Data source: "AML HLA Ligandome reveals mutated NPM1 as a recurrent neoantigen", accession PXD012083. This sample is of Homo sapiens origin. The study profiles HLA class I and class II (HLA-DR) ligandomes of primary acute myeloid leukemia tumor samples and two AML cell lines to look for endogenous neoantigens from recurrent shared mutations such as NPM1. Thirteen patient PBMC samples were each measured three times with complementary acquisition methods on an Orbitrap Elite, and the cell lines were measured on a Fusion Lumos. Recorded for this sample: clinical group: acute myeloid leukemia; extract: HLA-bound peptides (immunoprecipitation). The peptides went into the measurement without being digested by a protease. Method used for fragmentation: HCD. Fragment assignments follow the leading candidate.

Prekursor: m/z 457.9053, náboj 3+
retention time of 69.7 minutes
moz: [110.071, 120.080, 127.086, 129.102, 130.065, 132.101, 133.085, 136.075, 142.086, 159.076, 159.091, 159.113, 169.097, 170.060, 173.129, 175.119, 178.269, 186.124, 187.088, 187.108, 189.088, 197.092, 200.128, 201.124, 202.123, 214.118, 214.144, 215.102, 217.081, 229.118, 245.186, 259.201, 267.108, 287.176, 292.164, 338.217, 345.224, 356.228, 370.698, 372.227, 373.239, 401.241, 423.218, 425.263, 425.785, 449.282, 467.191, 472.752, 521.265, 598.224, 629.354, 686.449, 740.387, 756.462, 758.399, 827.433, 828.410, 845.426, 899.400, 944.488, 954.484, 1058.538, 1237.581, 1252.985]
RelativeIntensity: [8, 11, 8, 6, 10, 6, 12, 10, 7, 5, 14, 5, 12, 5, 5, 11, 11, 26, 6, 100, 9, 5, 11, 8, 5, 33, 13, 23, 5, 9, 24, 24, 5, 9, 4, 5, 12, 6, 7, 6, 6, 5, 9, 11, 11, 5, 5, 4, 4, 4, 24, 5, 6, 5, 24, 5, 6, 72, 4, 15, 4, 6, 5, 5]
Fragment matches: 175.119 (y1 +R), 425.263 (y3 +HL), 629.354 (y5 +GF), 758.399 (y6 +E), 845.426 (y7 +S), 423.218 (y7++), 944.488 (y8 +V), 472.752 (y8++), 1058.538 (y9 +N), 215.102 (b2 +DV), 740.387 (y6-H2O), 370.698 (y6-H2O++), 828.410 (y7-NH3), 521.265 (y9-NH3++), 197.092 (b2-H2O), 187.108 (a2), 186.124 (VN-CO internal), 189.088 (SE-CO internal), 214.118 (VN internal), 217.081 (SE internal), 110.071 (immonium H), 120.080 (immonium F)
Likeliest peptide: DVVNVSEGFHLR (very high)
PTMs: none | Calculated monoisotopic mass: 1370.6943 Da | Mass error: -0.1 ppm | Matched intensity: 56% | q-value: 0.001 | Neutral mass: 1370.694 Da